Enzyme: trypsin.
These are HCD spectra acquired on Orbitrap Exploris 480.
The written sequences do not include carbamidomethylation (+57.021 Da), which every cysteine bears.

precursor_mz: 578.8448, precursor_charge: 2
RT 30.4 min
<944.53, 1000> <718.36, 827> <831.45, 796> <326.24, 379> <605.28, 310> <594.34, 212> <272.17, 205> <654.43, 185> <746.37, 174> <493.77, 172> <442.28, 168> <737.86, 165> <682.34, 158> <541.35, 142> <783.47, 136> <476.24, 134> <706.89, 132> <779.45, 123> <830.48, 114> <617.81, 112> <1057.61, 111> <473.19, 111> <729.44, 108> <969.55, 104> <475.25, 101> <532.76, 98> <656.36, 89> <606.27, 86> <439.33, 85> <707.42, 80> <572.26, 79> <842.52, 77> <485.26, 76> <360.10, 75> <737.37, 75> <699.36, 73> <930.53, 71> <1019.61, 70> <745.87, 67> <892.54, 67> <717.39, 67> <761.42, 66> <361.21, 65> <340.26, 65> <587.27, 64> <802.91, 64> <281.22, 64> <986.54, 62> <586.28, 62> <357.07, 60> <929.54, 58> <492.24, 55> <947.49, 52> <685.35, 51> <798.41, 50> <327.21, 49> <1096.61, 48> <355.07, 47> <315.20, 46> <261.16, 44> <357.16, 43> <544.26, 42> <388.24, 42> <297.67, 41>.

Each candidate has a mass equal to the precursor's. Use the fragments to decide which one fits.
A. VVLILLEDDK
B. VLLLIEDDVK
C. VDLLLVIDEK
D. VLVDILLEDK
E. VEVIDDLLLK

Answer B: VLLLIEDDVK. b and y ions matched in the spectrum: 1 for A, 9 for B, 1 for C, 2 for D and 1 for E.

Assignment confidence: secure, 99%
Marked peaks:
b3	326.24
internal LLL	340.26
internal EDD	360.10
y3	361.21
b4	439.33
internal IEDD	473.19
y4	476.24
y5-18	587.27
y5	605.28
y6	718.36
y7	831.45
y8	944.53
y9	1057.61